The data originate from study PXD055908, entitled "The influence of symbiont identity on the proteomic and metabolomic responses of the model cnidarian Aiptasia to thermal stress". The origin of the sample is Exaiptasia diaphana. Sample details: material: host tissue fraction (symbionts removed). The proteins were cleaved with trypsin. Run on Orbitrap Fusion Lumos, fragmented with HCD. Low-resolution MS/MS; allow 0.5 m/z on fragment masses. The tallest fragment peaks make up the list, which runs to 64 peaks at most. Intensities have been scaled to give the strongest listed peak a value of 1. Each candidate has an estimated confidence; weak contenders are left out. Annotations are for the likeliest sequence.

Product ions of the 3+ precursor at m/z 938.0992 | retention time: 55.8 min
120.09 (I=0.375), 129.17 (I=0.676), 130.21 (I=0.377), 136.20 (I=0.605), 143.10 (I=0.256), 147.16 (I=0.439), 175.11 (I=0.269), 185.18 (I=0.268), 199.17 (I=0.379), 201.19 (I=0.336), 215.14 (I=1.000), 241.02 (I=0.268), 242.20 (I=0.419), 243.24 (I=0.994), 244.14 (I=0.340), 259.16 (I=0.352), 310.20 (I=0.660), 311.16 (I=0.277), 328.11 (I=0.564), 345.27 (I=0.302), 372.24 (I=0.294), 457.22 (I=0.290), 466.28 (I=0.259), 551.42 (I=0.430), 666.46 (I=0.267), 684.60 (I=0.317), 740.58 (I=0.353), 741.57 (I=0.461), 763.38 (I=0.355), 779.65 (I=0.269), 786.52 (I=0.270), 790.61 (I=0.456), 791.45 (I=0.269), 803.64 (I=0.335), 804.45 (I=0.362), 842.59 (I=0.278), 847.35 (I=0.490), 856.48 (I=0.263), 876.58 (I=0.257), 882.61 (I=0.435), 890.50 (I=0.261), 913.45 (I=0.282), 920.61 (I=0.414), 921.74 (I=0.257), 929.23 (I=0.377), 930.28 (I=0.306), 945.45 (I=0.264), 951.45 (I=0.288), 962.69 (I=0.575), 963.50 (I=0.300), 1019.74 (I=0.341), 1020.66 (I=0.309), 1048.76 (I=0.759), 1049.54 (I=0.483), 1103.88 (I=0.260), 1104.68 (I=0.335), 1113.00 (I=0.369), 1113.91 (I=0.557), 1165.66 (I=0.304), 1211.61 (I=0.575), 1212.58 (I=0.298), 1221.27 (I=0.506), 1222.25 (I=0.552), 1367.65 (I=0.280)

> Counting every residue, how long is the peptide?
25 residues.

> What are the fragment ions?
147.16 y1, 310.20 y2, 241.02 y4(2+), 551.42 y5, 666.46 y6, 951.45 y8, 1165.66 y10, 1367.65 y12, 684.60 y12(2+), 790.61 y14(2+), 847.35 y15(2+), 882.61 y16(2+), 962.69 y17(2+), 1048.76 y19(2+), 1113.00 y20(2+), 1221.27 y22(2+), 243.24 b2, 372.24 b3, 129.17 y1-H2O, 215.14 a2, 136.20 imm. Y

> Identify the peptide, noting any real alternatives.
IEESEEGDC(+57.02)ALVISDVDREDAGIYK (0.99)

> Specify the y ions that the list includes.
y1, y2, y4, y5, y6, y8, y10, y12, y14, y15, y16, y17, y19, y20 and y22.

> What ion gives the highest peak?
You are looking at a2 at m/z 215.14, which corresponds to the first 2 residues (IE), charge 1+, minus CO.